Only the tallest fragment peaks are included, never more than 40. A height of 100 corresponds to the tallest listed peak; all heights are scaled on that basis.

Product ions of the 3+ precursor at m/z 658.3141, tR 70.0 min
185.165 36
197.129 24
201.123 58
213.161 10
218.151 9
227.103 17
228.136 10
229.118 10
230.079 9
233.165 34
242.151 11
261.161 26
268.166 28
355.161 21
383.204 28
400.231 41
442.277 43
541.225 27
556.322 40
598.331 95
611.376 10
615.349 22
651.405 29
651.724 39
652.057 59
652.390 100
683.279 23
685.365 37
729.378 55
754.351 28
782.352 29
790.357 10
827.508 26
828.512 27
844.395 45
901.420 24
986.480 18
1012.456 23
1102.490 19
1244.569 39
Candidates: unidentified
Observed mass: 1971.920 Da

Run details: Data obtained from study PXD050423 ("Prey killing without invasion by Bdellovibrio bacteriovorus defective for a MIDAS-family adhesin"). Sample details: organism: Escherichia coli prey with Bdellovibrio bacteriovorus predator; strain: B. bacteriovorus HD100 Δbd0875 on E. coli S17-1; material: empty bdelloplasts enriched by Percoll gradient; genotype: predator deletion of bd0875 (MIDAS adhesin). The protease here was trypsin. Fragment spectra were generated by HCD and measured on Q Exactive.